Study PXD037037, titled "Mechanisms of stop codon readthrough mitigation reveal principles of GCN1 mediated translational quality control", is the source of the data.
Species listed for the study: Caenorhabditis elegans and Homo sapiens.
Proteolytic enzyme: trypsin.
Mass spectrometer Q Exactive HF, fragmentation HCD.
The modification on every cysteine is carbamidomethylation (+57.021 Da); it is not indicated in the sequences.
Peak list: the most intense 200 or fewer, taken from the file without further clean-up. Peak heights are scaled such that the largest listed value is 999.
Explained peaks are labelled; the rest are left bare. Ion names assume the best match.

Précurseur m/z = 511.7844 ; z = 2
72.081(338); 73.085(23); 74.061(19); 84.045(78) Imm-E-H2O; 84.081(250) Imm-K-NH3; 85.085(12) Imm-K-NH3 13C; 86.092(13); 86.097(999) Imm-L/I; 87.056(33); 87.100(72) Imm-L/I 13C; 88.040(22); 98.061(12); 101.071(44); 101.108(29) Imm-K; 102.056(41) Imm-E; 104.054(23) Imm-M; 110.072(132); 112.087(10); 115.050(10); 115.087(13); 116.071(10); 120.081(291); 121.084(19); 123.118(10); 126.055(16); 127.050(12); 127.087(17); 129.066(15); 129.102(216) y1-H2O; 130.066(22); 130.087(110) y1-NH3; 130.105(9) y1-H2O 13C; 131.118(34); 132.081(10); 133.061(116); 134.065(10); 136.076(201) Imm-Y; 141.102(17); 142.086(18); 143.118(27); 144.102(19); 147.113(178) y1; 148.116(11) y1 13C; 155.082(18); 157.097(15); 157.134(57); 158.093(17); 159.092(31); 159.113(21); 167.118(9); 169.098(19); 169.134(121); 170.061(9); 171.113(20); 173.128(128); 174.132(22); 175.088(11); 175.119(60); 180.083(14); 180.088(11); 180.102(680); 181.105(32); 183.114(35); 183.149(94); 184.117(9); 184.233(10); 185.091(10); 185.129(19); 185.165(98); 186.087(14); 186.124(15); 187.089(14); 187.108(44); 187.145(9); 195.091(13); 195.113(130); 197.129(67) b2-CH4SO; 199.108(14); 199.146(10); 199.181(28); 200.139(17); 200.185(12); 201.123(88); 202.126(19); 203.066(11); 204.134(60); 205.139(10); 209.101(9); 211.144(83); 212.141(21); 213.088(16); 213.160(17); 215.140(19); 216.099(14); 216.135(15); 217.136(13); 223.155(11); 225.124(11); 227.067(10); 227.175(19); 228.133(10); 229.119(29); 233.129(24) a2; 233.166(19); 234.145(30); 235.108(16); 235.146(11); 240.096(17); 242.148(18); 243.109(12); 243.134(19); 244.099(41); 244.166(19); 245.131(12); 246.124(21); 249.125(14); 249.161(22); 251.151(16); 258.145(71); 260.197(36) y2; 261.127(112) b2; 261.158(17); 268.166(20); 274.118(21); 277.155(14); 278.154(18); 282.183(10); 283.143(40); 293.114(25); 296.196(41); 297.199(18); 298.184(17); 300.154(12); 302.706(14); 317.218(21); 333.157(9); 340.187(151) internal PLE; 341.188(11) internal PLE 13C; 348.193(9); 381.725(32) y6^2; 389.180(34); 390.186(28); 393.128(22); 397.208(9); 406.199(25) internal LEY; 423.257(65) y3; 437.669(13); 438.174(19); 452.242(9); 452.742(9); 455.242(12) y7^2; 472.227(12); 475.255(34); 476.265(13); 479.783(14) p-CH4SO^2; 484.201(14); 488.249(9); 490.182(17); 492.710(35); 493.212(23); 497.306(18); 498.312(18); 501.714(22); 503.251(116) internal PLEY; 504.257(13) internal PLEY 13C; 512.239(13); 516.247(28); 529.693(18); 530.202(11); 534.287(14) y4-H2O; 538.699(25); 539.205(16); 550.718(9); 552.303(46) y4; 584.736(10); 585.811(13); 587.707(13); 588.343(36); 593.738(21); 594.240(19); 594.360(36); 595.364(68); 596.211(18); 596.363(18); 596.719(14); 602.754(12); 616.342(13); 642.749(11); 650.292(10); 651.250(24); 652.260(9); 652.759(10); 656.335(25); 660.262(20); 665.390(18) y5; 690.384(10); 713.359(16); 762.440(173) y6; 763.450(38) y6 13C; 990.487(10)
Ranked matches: {"LM[Oxidation]PLEYLK": "99%"}
Calculated mass: 1021.5518 Da; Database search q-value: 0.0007; Residues the ladder does not order: none